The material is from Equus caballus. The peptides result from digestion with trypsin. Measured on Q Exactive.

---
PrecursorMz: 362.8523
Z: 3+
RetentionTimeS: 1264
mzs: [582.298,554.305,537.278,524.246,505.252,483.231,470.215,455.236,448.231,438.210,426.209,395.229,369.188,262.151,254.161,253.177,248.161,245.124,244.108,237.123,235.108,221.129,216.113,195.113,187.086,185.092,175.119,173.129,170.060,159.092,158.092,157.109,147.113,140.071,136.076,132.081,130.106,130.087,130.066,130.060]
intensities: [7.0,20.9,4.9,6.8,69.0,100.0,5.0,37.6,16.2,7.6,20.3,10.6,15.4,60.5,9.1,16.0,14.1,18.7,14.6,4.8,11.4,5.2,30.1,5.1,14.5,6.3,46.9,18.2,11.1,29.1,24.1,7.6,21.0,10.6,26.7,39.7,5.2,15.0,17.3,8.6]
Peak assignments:
  175.12 y1
  262.15 y2
  448.23 y3
  505.25 y4
  254.16 b2
  369.19 b3
  426.21 b4
  483.23 b5
  582.30 b6
  157.11 y1-18
  158.09 y1-17
  245.12 y2-17
  455.24 a5
  554.31 a6
  216.11 internal-GW-28
  244.11 internal-GW
  159.09 imm(W)
Best candidate: RPDGGVGWSR [99%]
Chemical formula: C46H71N17O14
Calculated mass: 1085.5366 Da
Precursor mass error: -1.4 ppm
Explained intensity: 65%
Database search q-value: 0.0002
Protein's organism: Equus caballus
Order taken from the database: R1-P2